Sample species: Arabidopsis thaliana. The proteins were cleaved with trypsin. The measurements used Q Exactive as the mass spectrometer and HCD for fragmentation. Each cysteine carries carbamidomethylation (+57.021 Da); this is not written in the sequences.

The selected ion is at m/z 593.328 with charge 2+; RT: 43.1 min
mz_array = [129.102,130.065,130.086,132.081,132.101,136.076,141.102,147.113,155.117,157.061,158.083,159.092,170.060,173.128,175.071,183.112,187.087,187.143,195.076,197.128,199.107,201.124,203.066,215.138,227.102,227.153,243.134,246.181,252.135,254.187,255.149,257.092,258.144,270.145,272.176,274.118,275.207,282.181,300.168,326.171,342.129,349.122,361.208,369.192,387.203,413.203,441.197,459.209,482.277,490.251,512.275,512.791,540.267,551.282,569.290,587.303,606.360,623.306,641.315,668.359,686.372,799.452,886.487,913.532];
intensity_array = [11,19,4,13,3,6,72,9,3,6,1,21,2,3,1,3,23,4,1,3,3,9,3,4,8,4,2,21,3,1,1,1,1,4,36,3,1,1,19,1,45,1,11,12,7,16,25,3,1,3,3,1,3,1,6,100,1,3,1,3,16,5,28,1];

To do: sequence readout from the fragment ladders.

For precursor m/z 593.328 and charge 2+: neutral mass 1184.641 Da.

With water plus a proton (19.018) as the starting point, the y ladder from the C-terminus reads:
y1 147.113: +128.095 = K
y2 246.181: +99.068 = V
y3 361.208: +115.027 = D
y4 490.251: +129.043 = E
y5 587.303: +97.052 = P
y6 686.372: +99.069 = V
y7 799.452: +113.080 = L/I
y8 886.487: +87.035 = S
Mass difference, last y ion to MH+: 299.16 = a gap (could be L/I + W, in either order)

b ladder (N-terminus first), start = proton (1.007):
b2 300.168: +299.161 = a gap (could be L/I + W, in either order)
b3 387.203: +87.035 = S

What the steps support is <gap 299.161>SLVPEDVK; they leave the rest open. Each L may be isoleucine.

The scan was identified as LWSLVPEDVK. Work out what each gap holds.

LW accounts for the 299.161 gap (calc. 299.163).
Peptide mass: 1184.644 Da (calculated).

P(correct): 99%
Fragment matches: 587.303 = y5, 342.129 = int. PED, 272.176 = a2, 886.487 = y8, 441.197 = int. VPED, 159.092 = imm. W, 246.181 = y2, 300.168 = b2, 686.372 = y6, 369.192 = b3-H2O, 361.208 = y3, 129.102 = y1-H2O, 147.113 = y1, 201.124 = int. SL, 227.102 = int. PE, 387.203 = b3, 569.290 = y5-H2O, 799.452 = y7, 130.086 = y1-NH3, 197.128 = int. VP, 173.128 = int. SL-CO, 490.251 = y4, 274.118 = int. WS, 199.107 = int. PE-CO, 668.359 = y6-H2O, 183.112 = int. SL-H2O, 482.277 = b4-H2O, 326.171 = int. VPE